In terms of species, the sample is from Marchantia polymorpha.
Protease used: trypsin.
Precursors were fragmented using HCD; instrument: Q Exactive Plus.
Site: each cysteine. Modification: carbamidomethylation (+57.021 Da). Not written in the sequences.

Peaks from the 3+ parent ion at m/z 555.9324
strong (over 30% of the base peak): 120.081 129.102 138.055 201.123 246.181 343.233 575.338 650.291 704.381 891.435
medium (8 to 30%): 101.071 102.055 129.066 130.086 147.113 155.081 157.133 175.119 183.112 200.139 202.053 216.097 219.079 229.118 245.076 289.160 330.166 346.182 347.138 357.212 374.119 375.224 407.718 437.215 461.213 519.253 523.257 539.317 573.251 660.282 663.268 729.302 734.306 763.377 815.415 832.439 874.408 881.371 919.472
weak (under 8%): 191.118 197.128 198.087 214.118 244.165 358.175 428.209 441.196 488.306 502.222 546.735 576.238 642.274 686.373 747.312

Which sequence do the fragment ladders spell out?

The precursor has m/z 555.9324 and charge 3+, which gives a neutral mass of 1664.775 Da.

Start at 19.018 (water plus a proton) and follow the y series from the C-terminus:
y1 147.113: +128.095 = K
y2 246.181: +99.068 = V
y3 375.224: +129.043 = E
y4 488.306: +113.082 = L/I
y5 575.338: +87.032 = S
y6 704.381: +129.043 = E
y7 832.439: +128.058 = Q
y8 919.472: +87.033 = S
Intact peptide (MH+) less the final y ion: 746.31 = a gap that this step does not resolve

b ions in order from the N-terminus, measured from a proton (1.007):
b2 200.139: +199.132 = possibly A + K
b 573.251: +373.112 = a gap that this step does not resolve
b 660.282: +87.031 = S
b 747.312: +87.030 = S

So far the sequence reads <199.132><373.112>SSSQESLEVK, with masses in place of the unread parts. Any L could be I.

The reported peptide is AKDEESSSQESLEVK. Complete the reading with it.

The gap of 199.132 is AK, calculated 199.132.
The gap of 373.112 is DEE, calculated 373.112.
Its calculated mass is 1664.774 Da, and the precursor gives 1664.775.

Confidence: near certain, 99%
Fragment annotation:
101.071	imm Q
102.055	imm E
129.102	y1-18
130.086	y1-17
147.113	y1
183.112	b2-17
200.139	b2
246.181	y2
330.166	int ESL
357.212	y3-18
374.119	int DEE
375.224	y3
407.718	y7-18^2+
488.306	y4
573.251	b5
575.338	y5
642.274	b6-18
660.282	b6
686.373	y6-18
704.381	y6
729.302	b7-18
747.312	b7
815.415	y7-17
832.439	y7
919.472	y8
Another precursor seems to contribute: AM[+15.9949]QLMTENR, 2+, precursor 555.26. Ions: y1 175.119, b2 219.079, y2 289.160, b3 347.138, y4 519.253, y5 650.291, y6 763.377, y7 891.435